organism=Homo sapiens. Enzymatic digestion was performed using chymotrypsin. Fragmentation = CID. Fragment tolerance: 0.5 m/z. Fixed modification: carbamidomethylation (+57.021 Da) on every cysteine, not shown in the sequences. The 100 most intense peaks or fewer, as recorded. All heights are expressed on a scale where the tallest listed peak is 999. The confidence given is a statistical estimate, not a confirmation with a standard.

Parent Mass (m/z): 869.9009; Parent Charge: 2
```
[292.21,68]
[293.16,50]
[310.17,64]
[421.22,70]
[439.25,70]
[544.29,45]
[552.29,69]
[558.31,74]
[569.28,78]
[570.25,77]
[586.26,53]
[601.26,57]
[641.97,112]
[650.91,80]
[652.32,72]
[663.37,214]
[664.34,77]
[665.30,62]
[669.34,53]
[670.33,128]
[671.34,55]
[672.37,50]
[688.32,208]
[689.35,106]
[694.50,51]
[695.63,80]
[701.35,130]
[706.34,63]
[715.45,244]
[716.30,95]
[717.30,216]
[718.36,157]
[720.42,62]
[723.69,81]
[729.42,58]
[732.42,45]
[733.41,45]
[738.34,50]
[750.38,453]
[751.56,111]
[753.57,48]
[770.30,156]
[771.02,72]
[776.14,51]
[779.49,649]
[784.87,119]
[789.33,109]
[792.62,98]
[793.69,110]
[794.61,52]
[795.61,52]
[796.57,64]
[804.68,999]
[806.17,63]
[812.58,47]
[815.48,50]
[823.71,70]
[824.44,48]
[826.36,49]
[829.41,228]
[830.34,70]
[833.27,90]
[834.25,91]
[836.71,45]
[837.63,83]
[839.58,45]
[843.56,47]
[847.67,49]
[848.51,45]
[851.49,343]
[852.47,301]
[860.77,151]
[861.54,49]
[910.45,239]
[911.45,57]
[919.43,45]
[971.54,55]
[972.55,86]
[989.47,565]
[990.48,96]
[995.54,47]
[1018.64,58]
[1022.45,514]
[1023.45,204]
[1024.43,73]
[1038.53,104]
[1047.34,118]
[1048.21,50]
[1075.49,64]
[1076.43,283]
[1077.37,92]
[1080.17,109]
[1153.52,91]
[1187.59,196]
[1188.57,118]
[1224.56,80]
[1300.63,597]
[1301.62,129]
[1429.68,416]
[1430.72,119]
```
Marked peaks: 292.21 = y2-H2O, 310.17 = y2, 421.22 = y3-H2O, 439.25 = y3, 552.29 = y4, 558.31 = a6, 569.28 = b6-NH3, 586.26 = b6, 650.91 = b12^2, 701.35 = b7, 715.45 = b13^2, 750.38 = y6, 751.56 = y6 isotope, 779.49 = b14^2, 784.87 = y13^2, 829.41 = b8, 830.34 = b8 isotope, 860.77 = precursor-H2O^2, 910.45 = y7, 911.45 = y7 isotope, 971.54 = b9-H2O, 989.47 = b9, 990.48 = b9 isotope, 1038.53 = y8, 1153.52 = y9, 1187.59 = b11, 1188.57 = b11 isotope, 1224.56 = y10, 1300.63 = b12, 1301.62 = b12 isotope, 1429.68 = b13, 1430.72 = b13 isotope
Interpretation: AVSQEADKCPTLEQY - 99%
PTMs: only the fixed ones
Formula: C73H115N19O28S
Theoretical neutral mass: 1737.7880 Da
Precursor mass error: -0.4 ppm
Share of listed intensity explained: 43%
Backbone bonds with an ion: 10 of 14
Source protein: T-complex protein 1 subunit epsilon (CCT5, P48643)
Organism: Homo sapiens
Neutral mass: 1737.787 Da
Residues whose order the peaks leave open: A1-V2, S3-E5, P10-T11